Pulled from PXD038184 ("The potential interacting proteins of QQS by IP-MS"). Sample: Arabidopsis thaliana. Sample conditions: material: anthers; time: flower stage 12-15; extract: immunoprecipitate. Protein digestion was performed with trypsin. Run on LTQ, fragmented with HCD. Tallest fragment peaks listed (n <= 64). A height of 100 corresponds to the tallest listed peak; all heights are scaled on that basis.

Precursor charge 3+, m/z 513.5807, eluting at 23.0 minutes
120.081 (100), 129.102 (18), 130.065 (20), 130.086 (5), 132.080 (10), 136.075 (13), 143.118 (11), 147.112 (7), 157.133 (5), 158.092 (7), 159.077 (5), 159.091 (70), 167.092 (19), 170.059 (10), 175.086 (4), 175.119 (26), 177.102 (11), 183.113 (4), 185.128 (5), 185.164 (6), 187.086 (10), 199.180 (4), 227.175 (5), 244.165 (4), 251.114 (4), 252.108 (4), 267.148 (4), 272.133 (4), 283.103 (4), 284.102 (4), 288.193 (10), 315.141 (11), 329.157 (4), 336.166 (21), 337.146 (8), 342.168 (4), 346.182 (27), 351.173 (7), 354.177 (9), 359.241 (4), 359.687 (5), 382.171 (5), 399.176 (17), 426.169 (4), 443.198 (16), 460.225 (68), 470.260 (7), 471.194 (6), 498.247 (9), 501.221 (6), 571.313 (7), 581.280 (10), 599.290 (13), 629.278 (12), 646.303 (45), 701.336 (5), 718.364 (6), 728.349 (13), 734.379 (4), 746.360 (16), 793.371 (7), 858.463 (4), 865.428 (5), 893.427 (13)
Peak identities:
y1 +R: 175.12
y3 +GN: 346.18
y4 +N: 460.23
y5 +W: 646.30
y6 +F: 793.37
b3 +[+57.0215]-FGH: 399.18
b4 +V: 498.25
b5 +T: 599.29
b6 +F: 746.36
b7 +F: 893.43
y1-NH3: 158.09
y2-NH3: 272.13
y3-NH3: 329.16
y4-NH3: 443.20
y5-NH3: 629.28
y5-NH3 2+: 315.14
b5-H2O: 581.28
b6-H2O: 728.35
a1: 177.10
a6: 718.36
a7: 865.43
immonium F: 120.08
immonium W: 159.09
Call: [+57.0215]-FGHVTFFWNGNR
Estimated confidence: 35%
Lower-ranked matches: FGH[+57.0215]VTFFWNGNR (confidence 35%)
Localization is not certain.
Neutral mass: 1537.720 Da